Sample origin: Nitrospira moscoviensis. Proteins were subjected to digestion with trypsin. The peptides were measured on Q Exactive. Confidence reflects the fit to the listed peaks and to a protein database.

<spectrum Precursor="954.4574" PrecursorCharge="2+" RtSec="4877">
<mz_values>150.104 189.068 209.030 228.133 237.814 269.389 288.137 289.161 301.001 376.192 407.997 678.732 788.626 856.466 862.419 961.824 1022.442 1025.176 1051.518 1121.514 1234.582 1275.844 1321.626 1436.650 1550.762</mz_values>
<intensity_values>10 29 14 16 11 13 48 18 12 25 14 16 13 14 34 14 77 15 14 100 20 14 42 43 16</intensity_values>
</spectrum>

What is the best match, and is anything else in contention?
MGVALDSIVC(+57.02)GGC(+57.02)IVSGGR, probability 0.99

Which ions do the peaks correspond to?
189.068 b2, 228.133 internal GVA, 288.137 b3, 289.161 y3, 376.192 y4, 862.419 y9, 1022.442 y10, 1121.514 y11, 1234.582 y12, 1321.626 y13, 1436.650 y14

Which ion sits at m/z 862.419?
m/z 862.419 = y9; the last 9 residues (GGCIVSGGR), charge 1+.

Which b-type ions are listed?
b2 and b3.

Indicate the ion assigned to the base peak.
m/z: 1121.514 | Ion: y11 | Description: the last 11 residues (VCGGCIVSGGR), charge 1+